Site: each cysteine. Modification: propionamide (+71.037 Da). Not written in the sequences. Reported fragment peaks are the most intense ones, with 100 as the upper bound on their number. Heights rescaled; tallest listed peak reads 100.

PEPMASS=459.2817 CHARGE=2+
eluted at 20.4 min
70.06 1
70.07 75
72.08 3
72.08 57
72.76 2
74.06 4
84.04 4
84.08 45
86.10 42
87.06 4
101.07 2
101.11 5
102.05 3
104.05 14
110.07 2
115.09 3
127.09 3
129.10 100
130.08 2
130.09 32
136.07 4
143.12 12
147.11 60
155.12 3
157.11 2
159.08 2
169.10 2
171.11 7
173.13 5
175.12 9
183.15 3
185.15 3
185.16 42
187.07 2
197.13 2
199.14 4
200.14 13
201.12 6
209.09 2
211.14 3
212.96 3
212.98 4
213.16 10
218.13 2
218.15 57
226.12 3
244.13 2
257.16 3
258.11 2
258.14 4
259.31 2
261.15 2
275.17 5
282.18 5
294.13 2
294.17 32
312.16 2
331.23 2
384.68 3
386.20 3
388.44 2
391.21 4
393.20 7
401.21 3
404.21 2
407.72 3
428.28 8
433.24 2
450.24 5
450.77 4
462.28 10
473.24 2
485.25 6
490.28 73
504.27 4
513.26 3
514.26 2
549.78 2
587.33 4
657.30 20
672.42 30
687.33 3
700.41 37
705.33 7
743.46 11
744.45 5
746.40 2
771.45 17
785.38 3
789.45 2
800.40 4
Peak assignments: 147.11 (y1), 218.15 (y2), 331.23 (y3), 428.28 (y4), 391.21 (b3), 490.28 (b4), 587.33 (b5), 294.17 (b5^2+), 700.41 (b6), 771.45 (b7), 129.10 (y1-H2O), 130.09 (y1-NH3), 200.14 (y2-H2O), 201.12 (y2-NH3), 473.24 (b4-NH3), 462.28 (a4), 672.42 (a6), 743.46 (a7), 450.77 (parent-NH3^2+), 183.15 (int. PI-CO), 197.13 (int. VP), 211.14 (int. PI), 282.18 (int. PIA), 70.07 (Imm-P), 72.08 (Imm-V), 84.08 (Imm-K-NH3), 86.10 (Imm-L/I), 101.11 (Imm-K), 136.07 (Imm-Y)
Candidate sequences: {"RAYVPIAK": "almost certain"}
Calculated monoisotopic mass: 916.5494 Da; Precursor mass error: -0.6 ppm; Bonds covered: 5 of 7; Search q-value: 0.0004; Source protein: Transmembrane glycoprotein NMB (GPNMB, A0AAA9T0T2); Residues: 240-247; Measured neutral mass: 916.549 Da

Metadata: The sample material stems from Bos taurus. The sample: strain: German Holstein; material: kidney cortex and medulla; medium: total mixed ration, 15% crude protein. Protease used: trypsin. Note that the instrument was Q Exactive HF.